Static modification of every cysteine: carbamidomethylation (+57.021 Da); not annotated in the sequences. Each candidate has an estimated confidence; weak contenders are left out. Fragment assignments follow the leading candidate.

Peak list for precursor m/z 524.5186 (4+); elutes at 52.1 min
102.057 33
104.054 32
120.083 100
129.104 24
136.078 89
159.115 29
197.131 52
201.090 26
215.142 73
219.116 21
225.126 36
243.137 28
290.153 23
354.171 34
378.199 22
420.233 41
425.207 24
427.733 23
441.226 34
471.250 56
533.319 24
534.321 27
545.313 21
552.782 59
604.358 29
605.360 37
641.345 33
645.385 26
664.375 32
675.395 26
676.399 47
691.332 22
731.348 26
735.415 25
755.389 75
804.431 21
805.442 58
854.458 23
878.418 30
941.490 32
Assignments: 441.226 -> y3 | 641.345 -> y5 | 755.389 -> y6 | 378.199 -> y6(2+) | 854.458 -> y7 | 427.733 -> y7(2+) | 941.490 -> y8 | 471.250 -> y8(2+) | 552.782 -> y9(2+) | 731.348 -> b7 | 878.418 -> b8 | 102.057 -> imm E | 104.054 -> imm M | 120.083 -> imm F | 136.078 -> imm Y
Possible peptides: {"MDKIGADFLYSVNSLHER": "90%"}
Elemental formula: C92H143N25O29S
Intensity explained: 45%
Bond coverage: 8 of 17
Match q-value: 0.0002
Observed mass: 2094.045 Da

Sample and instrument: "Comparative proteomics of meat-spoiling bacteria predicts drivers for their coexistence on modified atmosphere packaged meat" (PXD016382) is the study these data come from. Experimental condition: material: bacterial cells; medium: meat simulation medium; time: exponential growth phase. Protease: trypsin. Mass spectrometer: Q Exactive HF-X. Fragmentation method: HCD.